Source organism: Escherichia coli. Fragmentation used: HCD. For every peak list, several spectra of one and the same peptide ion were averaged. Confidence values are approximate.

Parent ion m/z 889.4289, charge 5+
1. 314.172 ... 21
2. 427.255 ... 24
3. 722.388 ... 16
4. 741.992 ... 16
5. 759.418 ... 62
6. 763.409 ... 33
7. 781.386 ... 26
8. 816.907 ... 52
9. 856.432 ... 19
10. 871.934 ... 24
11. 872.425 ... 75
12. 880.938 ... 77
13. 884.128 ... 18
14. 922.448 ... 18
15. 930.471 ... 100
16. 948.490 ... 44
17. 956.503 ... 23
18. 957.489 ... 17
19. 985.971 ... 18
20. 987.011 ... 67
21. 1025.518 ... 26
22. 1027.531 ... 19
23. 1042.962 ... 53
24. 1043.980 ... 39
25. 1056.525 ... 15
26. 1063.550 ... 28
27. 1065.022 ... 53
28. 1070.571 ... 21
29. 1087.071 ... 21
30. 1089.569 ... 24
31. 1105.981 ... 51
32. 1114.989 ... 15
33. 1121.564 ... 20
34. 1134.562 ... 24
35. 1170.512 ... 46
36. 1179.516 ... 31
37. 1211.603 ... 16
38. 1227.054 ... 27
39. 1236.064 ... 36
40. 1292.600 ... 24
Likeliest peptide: WQVSHGPFESYDHLGETNWSLLVQAVNHWHEPTAALMR
ID confidence: 90%
Not ruled out: none
Modifications: none; Monoisotopic mass: 4442.1080 Da; Bond coverage: 11 of 37; Protein: Ribosomal protein uL16 3-hydroxylase (roxA, P27431)
Ion assignments:
* 759.418 = y7
* 1025.518 = y9
* 1211.603 = y10
* 781.386 = y13^2+
* 816.907 = y14^2+
* 880.938 = y15^2+
* 930.471 = y16^2+
* 987.011 = y17^2+
* 1087.071 = y19^2+
* 1042.962 = b18^2+
* 1179.516 = b20^2+
* 1236.064 = b21^2+
* 1292.600 = b22^2+
* 871.934 = y15-H2O^2+
* 872.425 = y15-NH3^2+
* 1170.512 = b20-H2O^2+
* 1227.054 = b21-H2O^2+